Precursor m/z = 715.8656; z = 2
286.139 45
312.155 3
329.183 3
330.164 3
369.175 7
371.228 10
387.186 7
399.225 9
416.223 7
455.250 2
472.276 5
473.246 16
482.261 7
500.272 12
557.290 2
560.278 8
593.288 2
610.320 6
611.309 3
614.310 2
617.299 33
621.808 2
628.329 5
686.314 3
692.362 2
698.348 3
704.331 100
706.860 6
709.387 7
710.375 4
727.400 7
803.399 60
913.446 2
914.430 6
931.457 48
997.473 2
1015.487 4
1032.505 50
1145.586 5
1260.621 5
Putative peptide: GLDLTQVSGSGPSGR (almost certain, 99%)
Modified residues: none; Calculated mass: 1429.7161 Da; Precursor error: +0.4 ppm; Intensity explained: 93%; Neutral mass: 1429.717 Da; Order taken from the database: G1-L2, P12-R15
Ions assigned: 704.331 -> y8 | 803.399 -> y9 | 1032.505 -> y11 | 931.457 -> y10 | 286.139 -> b3 | 617.299 -> y7 | 473.246 -> y5 | 500.272 -> b5 | 371.228 -> a4 | 399.225 -> b4 | 560.278 -> y6 | 727.400 -> b7 | 416.223 -> y4 | 709.387 -> b7-H2O | 482.261 -> b5-H2O | 914.430 -> y10-NH3 | 706.860 -> precursor-H2O 2+ | 610.320 -> b6-H2O | 1260.621 -> y13 | 472.276 -> a5 | 1145.586 -> y12 | 628.329 -> b6 | 710.375 -> b7-NH3 | 312.155 -> internal-DLT-H2O | 330.164 -> internal-DLT | 686.314 -> y8-H2O | 329.183 -> internal-TQV | 621.808 -> y13-H2O 2+ | 913.446 -> y10-H2O

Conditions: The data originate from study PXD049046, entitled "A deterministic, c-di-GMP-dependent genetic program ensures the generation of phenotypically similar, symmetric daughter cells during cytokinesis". Source organism: Myxococcus xanthus. The sample: material: cells; treatment: biotin 100 µM and cephalexin 35 µg/ml; time: 4 h; medium: 1% CTT liquid medium; extract: streptavidin enrichment of biotinylated proteins, on-bead tryptic digest. Proteins were digested with trypsin. Tandem mass spectra were obtained on Orbitrap Exploris 480 by means of HCD fragmentation.